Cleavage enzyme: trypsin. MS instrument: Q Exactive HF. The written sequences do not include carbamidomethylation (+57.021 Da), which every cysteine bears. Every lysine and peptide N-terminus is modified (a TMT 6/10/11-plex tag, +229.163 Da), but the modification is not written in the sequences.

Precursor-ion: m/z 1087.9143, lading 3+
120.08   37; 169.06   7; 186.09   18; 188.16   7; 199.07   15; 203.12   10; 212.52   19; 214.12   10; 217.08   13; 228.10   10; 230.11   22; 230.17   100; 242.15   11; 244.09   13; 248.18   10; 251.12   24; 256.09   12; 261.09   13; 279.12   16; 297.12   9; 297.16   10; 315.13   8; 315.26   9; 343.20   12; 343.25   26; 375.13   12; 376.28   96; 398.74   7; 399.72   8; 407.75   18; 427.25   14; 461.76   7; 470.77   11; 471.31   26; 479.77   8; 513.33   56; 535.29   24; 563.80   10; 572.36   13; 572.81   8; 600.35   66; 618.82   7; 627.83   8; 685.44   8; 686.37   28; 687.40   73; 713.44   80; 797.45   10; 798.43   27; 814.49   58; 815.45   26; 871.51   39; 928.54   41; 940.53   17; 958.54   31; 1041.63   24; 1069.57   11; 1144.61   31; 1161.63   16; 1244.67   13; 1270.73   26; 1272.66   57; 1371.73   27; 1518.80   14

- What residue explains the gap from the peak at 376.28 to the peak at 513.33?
  The spacing comes out at 137.05. That corresponds to histidine (H), residue mass 137.06.

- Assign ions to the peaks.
  Imm-F at 120.08; int GQ at 186.09; int SE-H2O at 199.07; int NV at 214.12; int SE at 217.08; int TQ at 230.11; cleaved tag at 230.17; int QL at 242.15; int EN at 244.09; int FM-CO at 251.12; int ME at 261.09; int FM at 279.12; int EGQ-H2O at 297.12; int EGQ at 315.13; a1 at 315.26; int TQL at 343.20; b1 at 343.25; int MEN at 375.13; y1 at 376.28; y5-NH3^2 at 399.72; b2 at 471.31; y2 at 513.33; a3 at 572.36; b3 at 600.35; a4 at 685.44; y4 at 687.40; b4 at 713.44; y5-NH3 at 798.43; b5 at 814.49; y5 at 815.45; b6 at 871.51; y6 at 928.54; b7-H2O at 940.53; b7 at 958.54; y7 at 1041.63; b8-H2O at 1069.57; b9 at 1144.61; a10 at 1244.67; y9 at 1270.73; b10 at 1272.66; b11 at 1371.73; b12 at 1518.80

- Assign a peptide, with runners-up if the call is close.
  LQELTGSEGQVFMENVTQLLQSSHK
Match confidence: almost certain

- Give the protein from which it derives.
  Anamorsin (Ciapin1, Q8WTY4), residues 32 to 56.

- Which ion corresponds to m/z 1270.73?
  That peak, m/z 1270.73, is y9: the last 9 residues (TQLLQSSHK), charge 1+.

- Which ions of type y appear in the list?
  y1, y2, y4, y5, y6, y7 and y9.